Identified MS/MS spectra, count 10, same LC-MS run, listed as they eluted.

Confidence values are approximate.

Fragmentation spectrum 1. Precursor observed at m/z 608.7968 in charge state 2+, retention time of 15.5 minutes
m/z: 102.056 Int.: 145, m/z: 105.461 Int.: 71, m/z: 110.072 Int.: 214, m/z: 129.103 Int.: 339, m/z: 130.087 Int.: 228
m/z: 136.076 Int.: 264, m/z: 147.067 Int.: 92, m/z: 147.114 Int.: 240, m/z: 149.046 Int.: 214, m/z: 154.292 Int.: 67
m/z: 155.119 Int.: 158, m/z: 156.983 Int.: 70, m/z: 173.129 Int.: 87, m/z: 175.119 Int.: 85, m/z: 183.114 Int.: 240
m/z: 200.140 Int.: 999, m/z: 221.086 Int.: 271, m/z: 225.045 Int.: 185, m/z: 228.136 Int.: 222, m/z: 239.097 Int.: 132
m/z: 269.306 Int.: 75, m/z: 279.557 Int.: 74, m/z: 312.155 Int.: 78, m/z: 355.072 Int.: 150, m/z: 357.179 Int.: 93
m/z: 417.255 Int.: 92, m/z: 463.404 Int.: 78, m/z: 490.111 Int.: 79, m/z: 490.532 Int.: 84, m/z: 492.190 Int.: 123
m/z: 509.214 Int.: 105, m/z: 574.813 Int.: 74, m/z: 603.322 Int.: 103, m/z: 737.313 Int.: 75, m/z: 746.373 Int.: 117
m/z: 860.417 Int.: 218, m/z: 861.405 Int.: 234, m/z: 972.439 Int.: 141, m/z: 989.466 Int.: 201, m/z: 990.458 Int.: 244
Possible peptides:
  NLENGDENAIK - 0.90
Protein: Arginine--tRNA ligase, mitochondrial (MSR1, P38714) | Protein positions: 290-300 | Order taken from the database: N1-L2, G5-I10
Fragment assignments: 102.056 imm(E), 129.103 y1-H2O, 130.087 y1-NH3, 147.114 y1, 200.140 a2, 228.136 b2, 357.179 b3, 746.373 y7, 860.417 y8, 972.439 y9-NH3, 989.466 y9

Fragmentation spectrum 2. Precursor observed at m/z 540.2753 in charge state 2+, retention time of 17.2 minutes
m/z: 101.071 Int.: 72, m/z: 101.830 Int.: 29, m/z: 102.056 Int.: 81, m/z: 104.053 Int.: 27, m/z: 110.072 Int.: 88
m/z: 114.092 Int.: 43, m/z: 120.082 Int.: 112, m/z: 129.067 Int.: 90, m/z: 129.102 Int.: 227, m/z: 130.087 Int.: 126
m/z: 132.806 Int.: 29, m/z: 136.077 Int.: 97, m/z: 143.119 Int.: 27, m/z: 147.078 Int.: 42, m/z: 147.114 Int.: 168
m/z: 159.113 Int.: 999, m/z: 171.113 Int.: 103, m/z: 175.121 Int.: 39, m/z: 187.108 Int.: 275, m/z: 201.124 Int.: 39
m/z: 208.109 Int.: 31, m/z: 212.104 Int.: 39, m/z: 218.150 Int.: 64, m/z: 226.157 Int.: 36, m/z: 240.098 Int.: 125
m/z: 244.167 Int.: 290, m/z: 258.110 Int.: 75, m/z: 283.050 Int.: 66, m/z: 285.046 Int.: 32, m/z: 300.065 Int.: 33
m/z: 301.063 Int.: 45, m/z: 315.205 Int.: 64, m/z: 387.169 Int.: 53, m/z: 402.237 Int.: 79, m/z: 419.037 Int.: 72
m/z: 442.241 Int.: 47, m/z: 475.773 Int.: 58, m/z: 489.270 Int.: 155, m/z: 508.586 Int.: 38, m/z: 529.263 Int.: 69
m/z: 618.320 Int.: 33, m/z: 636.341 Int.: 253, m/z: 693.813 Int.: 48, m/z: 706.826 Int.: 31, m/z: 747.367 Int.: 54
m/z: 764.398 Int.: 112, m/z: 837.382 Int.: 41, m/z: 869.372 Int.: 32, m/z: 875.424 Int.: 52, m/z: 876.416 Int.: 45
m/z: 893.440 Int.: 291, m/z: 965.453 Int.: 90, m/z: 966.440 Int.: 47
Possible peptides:
  SVEQFSSAPK - 0.99
Protein: Iron-sulfur clusters transporter ATM1, mitochondrial (ATM1, P40416) | Protein positions: 63-72 | Order taken from the database: S1-V2
Fragment assignments: 101.071 imm(Q), 102.056 imm(E), 120.082 imm(F), 129.102 y1-H2O, 130.087 y1-NH3, 147.114 y1, 159.113 a2, 187.108 b2, 226.157 y2-H2O, 240.098 internal EQ-H2O, 244.167 y2, 258.110 internal EQ, 315.205 y3, 402.237 y4, 489.270 y5, 636.341 y6, 747.367 y7-NH3, 764.398 y7, 875.424 y8-H2O, 876.416 y8-NH3, 893.440 y8

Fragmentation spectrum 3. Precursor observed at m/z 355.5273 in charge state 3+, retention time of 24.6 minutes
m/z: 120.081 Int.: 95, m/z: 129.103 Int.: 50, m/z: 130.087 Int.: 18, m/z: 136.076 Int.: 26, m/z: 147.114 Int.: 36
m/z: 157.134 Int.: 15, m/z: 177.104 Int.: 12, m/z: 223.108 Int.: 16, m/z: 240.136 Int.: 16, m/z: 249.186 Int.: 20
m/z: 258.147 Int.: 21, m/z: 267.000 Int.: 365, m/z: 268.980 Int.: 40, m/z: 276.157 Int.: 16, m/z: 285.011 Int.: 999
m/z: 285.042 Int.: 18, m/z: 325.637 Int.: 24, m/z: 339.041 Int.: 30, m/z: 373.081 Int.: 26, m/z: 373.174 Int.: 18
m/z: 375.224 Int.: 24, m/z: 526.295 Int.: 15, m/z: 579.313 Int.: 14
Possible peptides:
  KDELGFVEK - 0.90
Protein: Methyltransferase OMS1, mitochondrial (OMS1, Q06668) | Protein positions: 429-437 | Order taken from the database: K1-E3, G5-F6
Fragment assignments: 120.081 imm(F), 129.103 y1-H2O, 130.087 y1-NH3, 147.114 y1, 258.147 y2-H2O, 276.157 y2, 373.174 b3, 375.224 y3, 579.313 y5

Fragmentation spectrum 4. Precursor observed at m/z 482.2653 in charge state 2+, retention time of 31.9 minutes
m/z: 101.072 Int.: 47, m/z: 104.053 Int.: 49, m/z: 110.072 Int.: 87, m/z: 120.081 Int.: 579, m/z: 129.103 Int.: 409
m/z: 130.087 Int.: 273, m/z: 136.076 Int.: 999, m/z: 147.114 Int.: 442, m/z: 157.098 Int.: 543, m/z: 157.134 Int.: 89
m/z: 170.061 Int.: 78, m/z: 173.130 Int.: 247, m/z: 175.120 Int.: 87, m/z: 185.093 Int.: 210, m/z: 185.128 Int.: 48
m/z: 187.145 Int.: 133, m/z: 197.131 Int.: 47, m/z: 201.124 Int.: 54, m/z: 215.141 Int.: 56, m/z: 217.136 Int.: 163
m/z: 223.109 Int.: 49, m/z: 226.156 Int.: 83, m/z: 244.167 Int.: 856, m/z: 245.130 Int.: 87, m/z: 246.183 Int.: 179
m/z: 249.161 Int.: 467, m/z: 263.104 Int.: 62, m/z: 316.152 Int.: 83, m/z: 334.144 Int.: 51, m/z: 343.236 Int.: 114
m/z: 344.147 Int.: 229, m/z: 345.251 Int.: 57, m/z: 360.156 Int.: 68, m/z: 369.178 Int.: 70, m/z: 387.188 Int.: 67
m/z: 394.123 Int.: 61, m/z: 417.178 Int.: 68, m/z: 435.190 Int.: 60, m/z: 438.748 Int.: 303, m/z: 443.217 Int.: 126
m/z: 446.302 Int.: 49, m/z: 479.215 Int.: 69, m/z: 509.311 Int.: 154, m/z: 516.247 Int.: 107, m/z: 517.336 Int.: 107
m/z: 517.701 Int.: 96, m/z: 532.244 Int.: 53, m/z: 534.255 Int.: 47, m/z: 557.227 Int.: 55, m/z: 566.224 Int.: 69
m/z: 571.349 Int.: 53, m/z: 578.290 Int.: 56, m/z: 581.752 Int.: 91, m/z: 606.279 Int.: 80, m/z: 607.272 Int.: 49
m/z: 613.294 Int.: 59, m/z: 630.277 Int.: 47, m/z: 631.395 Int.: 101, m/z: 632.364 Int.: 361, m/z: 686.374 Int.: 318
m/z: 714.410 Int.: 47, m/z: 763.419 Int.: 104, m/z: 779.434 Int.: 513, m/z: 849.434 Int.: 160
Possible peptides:
  SPFDATVVK - 0.99
Protein: Glutamyl-tRNA(Gln) amidotransferase subunit A, mitochondrial (HER2, Q03557) | Protein positions: 74-82 | Order taken from the database: none
Fragment assignments: 120.081 imm(F), 129.103 y1-H2O, 130.087 y1-NH3, 147.114 y1, 157.098 a2, 185.093 b2, 215.141 y4-NH3 2+, 246.183 y2, 334.144 internal FDA, 345.251 y3, 360.156 internal PFD, 387.188 internal DATV, 435.190 internal FDAT, 438.748 y8 2+, 446.302 y4, 517.336 y5, 532.244 internal PFDAT, 632.364 y6, 779.434 y7

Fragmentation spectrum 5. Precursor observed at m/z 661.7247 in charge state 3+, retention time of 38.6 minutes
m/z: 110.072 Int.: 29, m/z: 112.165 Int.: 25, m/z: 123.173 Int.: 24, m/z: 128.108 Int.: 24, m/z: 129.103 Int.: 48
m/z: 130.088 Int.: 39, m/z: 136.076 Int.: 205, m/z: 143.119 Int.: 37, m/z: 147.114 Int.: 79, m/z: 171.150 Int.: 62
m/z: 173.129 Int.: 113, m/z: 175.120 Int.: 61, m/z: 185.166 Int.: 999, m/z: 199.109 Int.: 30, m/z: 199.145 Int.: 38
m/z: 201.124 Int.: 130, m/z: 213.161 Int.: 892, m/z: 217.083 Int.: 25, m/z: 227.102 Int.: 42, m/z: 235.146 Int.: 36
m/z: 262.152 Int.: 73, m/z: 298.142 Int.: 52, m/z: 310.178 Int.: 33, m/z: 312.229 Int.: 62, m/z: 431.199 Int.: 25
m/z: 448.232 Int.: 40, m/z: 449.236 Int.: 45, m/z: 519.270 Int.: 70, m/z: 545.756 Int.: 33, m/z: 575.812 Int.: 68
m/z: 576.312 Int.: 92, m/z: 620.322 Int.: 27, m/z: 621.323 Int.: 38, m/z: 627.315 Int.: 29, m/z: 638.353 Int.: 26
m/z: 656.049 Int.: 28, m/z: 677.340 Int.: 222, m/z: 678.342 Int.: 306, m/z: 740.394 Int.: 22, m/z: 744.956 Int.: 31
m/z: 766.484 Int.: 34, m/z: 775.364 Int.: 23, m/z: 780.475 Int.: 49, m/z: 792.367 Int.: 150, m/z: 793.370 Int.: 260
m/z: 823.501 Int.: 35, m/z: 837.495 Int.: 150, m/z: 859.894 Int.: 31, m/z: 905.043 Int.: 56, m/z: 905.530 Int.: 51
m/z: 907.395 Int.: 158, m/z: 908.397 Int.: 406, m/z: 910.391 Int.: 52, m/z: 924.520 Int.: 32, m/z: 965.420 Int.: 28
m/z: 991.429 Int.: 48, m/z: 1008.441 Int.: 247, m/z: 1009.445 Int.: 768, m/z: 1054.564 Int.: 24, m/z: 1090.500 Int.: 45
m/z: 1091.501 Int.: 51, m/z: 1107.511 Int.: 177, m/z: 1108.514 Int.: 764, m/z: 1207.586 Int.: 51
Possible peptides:
  VNRPIQLRPITLSANYK - 0.90
Protein: Cytochrome B pre-mRNA-processing protein 2 (CBP2, P03874) | Protein positions: 524-540 | Order taken from the database: V1-S13
Fragment assignments: 129.103 y1-H2O, 130.088 y1-NH3, 136.076 imm(Y), 147.114 y1, 310.178 y2, 656.049 prec-NH3 3+, 678.342 y6-NH3, 744.956 b13 2+, 780.475 b14 2+, 837.495 b15 2+
Another precursor seems to contribute: LVVTDDGTAWSR, charge 2, m/z 660.34; its peaks: 175.120 y1, 213.161 b2, 262.152 y2, 312.229 b3, 448.232 y3, 519.270 y4, 620.322 y5, 677.340 y6, 792.367 y7, 907.395 y8, 1008.441 y9, 1107.511 y10

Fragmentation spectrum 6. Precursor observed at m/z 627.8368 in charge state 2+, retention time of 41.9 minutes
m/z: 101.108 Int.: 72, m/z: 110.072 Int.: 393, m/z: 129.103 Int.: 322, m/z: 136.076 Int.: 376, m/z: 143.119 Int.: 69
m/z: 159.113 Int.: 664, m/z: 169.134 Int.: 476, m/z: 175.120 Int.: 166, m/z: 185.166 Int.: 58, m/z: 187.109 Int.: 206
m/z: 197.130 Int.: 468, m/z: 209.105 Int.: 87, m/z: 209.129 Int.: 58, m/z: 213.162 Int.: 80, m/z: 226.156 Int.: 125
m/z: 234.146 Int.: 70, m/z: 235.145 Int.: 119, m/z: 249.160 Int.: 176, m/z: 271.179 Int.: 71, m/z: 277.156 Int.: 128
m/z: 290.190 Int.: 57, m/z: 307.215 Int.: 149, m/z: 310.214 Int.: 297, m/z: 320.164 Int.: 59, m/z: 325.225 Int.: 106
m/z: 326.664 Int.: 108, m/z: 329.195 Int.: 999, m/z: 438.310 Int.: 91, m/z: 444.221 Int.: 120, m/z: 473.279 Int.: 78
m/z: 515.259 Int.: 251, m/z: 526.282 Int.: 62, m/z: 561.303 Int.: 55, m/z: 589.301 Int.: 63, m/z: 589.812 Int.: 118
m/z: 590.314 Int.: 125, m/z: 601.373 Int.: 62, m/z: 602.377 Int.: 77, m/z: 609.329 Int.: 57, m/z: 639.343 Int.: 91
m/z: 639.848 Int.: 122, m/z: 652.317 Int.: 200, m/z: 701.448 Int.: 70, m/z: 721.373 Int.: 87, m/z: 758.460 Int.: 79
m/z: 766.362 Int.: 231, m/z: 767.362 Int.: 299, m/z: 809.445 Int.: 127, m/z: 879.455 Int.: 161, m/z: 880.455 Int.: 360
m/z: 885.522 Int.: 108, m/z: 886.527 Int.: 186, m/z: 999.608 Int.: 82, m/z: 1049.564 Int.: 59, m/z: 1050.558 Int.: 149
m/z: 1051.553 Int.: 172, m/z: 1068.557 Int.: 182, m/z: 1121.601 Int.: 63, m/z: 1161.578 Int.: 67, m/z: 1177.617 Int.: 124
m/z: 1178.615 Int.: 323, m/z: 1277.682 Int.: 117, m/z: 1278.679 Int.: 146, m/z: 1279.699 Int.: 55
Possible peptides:
  SVSTASLEFVSK - 0.90
Protein: Carnitine O-acetyltransferase, mitochondrial (CAT2, P32796) | Protein positions: 512-523 | Order taken from the database: S1-V2, S3-A5, S6-L7, E8-V10, S11-K12
Fragment assignments: 101.108 imm(K), 129.103 y1-H2O, 159.113 a2, 187.109 b2, 234.146 y2, 609.329 y5, 809.445 y7, 1050.558 y10-H2O, 1051.553 y10-H2O isotope, 1068.557 y10

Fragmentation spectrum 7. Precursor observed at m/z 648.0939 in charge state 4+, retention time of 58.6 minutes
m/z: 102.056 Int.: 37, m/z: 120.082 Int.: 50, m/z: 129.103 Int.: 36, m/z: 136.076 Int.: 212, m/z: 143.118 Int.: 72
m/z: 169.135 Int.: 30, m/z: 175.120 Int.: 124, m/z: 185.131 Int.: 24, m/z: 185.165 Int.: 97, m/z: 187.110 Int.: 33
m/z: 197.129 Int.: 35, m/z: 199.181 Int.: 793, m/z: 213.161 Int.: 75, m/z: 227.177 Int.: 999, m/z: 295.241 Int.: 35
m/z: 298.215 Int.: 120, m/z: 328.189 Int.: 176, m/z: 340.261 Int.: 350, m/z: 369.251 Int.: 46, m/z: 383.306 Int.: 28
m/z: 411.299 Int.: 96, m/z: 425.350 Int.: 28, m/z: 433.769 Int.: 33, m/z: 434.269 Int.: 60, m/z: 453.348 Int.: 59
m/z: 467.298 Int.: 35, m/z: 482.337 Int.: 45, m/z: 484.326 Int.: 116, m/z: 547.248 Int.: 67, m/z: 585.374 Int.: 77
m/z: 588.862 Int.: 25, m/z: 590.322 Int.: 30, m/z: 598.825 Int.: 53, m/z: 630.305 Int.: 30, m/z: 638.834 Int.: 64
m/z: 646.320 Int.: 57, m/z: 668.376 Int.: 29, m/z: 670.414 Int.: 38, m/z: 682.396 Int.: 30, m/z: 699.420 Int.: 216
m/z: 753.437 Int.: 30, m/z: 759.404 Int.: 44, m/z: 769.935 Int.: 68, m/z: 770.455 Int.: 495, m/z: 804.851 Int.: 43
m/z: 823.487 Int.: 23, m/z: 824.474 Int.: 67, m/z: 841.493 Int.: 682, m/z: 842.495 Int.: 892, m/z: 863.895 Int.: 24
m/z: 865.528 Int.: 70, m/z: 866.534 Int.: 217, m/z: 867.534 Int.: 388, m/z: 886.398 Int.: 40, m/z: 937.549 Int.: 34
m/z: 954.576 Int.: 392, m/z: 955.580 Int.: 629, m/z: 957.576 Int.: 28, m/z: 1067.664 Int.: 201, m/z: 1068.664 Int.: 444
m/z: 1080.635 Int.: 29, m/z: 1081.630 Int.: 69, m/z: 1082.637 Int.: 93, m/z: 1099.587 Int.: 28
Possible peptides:
  RYVKPVLYYAGLDYELVQEDR - 0.90
Protein: Mitochondrial import inner membrane translocase subunit TIM54 (TIM54, P47045) | Protein positions: 108-128 | Order taken from the database: R1-D13, Y14-E15, Q18-D20
Fragment assignments: 102.056 imm(E), 136.076 imm(Y), 175.120 y1, 547.248 y4, 646.320 y5, 759.404 y6, 769.935 b13 2+

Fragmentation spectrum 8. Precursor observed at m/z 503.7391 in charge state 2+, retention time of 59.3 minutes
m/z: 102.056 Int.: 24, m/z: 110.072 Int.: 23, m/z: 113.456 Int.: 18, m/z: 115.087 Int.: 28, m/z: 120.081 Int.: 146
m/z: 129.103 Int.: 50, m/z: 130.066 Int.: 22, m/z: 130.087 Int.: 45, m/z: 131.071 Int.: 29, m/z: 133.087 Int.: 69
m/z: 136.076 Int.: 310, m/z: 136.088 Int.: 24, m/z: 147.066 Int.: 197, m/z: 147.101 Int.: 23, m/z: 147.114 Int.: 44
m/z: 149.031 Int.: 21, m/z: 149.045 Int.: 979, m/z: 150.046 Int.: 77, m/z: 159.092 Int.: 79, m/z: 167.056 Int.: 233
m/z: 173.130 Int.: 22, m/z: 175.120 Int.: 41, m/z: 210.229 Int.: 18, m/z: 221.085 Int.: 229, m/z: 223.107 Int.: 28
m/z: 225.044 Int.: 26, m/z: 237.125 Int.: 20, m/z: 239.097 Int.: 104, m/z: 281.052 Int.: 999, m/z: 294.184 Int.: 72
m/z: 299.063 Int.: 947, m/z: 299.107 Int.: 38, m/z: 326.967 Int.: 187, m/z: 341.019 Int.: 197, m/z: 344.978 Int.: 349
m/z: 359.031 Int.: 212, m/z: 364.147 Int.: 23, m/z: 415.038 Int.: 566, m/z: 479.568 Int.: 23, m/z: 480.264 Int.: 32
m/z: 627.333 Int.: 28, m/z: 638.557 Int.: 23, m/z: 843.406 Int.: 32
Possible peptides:
  YSEFWFK - 0.90
Protein: ATPase expression protein 2, mitochondrial (AEP2, P22136) | Protein positions: 166-172 | Order taken from the database: S2-E3
Fragment assignments: 102.056 imm(E), 120.081 imm(F), 129.103 y1-H2O, 130.087 y1-NH3, 136.076 imm(Y), 147.114 y1, 159.092 imm(W), 223.107 a2, 294.184 y2, 480.264 y3, 627.333 y4, 843.406 y6

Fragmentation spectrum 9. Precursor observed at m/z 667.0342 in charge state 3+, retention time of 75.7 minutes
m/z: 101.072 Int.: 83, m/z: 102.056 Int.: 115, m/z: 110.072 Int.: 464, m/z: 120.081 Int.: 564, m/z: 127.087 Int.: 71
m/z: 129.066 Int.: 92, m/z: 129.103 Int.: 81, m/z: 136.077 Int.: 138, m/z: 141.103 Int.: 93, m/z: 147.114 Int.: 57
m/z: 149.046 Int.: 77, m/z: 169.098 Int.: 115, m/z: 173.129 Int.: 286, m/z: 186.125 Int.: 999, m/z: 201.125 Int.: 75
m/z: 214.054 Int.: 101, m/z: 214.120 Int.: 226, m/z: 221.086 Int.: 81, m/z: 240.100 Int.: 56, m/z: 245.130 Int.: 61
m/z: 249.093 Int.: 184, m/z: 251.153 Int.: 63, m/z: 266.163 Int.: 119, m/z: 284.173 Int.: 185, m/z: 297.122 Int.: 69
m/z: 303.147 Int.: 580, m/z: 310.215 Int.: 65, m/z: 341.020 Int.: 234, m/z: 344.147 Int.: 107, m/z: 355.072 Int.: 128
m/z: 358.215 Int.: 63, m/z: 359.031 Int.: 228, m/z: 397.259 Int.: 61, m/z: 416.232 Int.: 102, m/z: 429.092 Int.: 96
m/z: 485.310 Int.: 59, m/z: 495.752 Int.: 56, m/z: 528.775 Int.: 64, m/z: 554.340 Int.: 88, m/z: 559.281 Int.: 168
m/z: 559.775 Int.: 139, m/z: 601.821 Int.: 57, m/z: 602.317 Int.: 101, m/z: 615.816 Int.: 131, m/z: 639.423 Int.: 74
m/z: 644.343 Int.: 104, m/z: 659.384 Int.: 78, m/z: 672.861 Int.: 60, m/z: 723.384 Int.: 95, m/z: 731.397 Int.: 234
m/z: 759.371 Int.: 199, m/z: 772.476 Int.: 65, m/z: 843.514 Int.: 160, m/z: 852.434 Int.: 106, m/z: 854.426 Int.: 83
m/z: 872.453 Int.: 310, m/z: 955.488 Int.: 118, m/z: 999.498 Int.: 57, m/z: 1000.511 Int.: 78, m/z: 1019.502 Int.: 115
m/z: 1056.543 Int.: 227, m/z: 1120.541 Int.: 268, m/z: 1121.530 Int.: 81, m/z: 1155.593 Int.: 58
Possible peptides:
  SIDILHFIDTLPTEKEK - 0.90
Protein: Uncharacterized hydrolase YOR131C (YOR131C, Q12486) | Protein positions: 45-61 | Order taken from the database: S1-I2, D3-T10, P12-E16
Fragment assignments: 102.056 imm(E), 110.072 imm(H), 120.081 imm(F), 129.103 y1-H2O, 147.114 y1, 173.129 a2, 201.125 b2, 731.397 y6, 1155.593 b10

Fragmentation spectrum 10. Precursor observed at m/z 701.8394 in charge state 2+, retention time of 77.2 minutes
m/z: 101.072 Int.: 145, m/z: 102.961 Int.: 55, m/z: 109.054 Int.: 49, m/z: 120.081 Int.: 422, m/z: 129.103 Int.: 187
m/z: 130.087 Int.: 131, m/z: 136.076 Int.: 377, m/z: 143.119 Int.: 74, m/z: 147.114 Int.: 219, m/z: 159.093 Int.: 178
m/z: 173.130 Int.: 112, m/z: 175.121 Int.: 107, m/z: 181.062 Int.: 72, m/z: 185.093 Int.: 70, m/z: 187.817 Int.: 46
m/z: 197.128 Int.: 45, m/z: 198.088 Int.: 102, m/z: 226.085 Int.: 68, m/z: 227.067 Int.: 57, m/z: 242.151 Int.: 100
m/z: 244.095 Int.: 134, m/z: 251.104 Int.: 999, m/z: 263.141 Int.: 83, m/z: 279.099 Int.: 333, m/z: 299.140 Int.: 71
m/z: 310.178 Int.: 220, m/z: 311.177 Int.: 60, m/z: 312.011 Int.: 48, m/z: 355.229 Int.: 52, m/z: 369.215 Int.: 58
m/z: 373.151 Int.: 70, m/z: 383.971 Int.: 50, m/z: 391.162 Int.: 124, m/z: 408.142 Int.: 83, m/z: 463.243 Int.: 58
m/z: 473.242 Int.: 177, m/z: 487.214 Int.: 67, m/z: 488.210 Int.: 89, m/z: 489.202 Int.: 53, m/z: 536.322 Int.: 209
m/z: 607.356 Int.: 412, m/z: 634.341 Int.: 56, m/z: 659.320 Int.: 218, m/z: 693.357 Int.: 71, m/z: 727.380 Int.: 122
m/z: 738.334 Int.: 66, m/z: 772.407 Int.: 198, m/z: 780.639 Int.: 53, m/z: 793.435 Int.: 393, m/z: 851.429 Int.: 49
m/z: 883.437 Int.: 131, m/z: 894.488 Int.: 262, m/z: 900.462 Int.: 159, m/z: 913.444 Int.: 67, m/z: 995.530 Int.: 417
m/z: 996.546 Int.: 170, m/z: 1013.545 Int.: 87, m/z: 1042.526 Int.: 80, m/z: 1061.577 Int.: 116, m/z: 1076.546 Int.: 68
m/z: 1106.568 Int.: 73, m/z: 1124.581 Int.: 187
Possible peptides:
  DYETTWAFLTR - 0.99
Protein: Putative pterin-4-alpha-carbinolamine dehydratase (YHL018W, P38744) | Protein positions: 50-60 | Order taken from the database: D1-Y2, F8-T10
Fragment assignments: 120.081 imm(F), 136.076 imm(Y), 159.093 imm(W), 175.121 y1, 251.104 a2, 279.099 b2, 408.142 b3, 536.322 y4, 607.356 y5, 793.435 y6, 894.488 y7, 995.530 y8, 1106.568 y9-H2O, 1124.581 y9
Another precursor seems to contribute: QDFIQLWYYK, charge 2, m/z 702.36; its peaks: 147.114 y1, 244.095 b2, 310.178 y2, 391.162 b3, 473.242 y3, 659.320 y4, 772.407 y5, 900.462 y6, 1013.545 y7

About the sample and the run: The sample was obtained from Saccharomyces cerevisiae. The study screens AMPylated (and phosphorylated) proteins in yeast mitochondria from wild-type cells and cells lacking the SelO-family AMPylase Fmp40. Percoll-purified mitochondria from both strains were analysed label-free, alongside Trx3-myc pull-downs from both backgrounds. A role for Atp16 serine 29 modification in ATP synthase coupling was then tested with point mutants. Recorded for this sample: material: mitochondria; genotype: fmp40 deletion; method: Orbitrap Exploris 480, DDA positive mode. Peptides were produced with trypsin as the protease. Spectra were acquired by HCD fragmentation.